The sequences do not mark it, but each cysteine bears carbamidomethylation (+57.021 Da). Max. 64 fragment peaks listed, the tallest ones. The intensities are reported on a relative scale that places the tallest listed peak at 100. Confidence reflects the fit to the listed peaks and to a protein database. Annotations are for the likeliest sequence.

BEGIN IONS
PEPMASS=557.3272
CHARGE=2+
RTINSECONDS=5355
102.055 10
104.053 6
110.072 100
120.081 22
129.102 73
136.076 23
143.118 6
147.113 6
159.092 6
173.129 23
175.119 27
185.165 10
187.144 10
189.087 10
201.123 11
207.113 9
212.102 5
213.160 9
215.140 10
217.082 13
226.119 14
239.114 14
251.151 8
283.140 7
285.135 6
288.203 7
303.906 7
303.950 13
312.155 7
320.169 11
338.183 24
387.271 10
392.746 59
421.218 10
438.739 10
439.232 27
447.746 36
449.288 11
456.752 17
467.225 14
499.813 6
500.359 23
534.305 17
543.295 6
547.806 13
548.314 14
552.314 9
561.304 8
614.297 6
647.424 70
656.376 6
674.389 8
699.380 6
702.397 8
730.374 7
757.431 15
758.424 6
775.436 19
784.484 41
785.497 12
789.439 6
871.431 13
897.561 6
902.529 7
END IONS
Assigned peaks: immonium H = 110.072; immonium F = 120.081; y1 = 175.119; LV-CO internal = 185.165; TL-CO internal = 187.144; a2 = 189.087; LV internal = 213.160; TL internal = 215.140; b2 = 217.082; LH internal = 251.151; HF internal = 285.135; y2 = 288.203; b3-H2O = 312.155; y3 = 387.271; y6^2+ = 392.746; a4 = 439.232; y7^2+ = 449.288; b4 = 467.225; y8^2+ = 499.813; y4 = 500.359; prec-H2O^2+ = 548.314; b5 = 614.297; y5 = 647.424; y6 = 784.484; y7 = 897.561
Best candidate: DTLHFLVLR (99%)
Chemical formula: C52H84N14O13 | Precursor mass error: +5.0 ppm | Intensity explained: 51% | Backbone bonds with an ion: 8 of 8 | Organism: Mus musculus | Precursor neutral mass: 1112.640 Da

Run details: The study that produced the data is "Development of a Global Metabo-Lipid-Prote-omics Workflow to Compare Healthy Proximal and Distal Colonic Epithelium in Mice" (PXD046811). The sample originates from Mus musculus. Conditions of this sample: genotype: wild type; health: healthy. Protease: trypsin. Instrument: Q Exactive HF-X, HCD.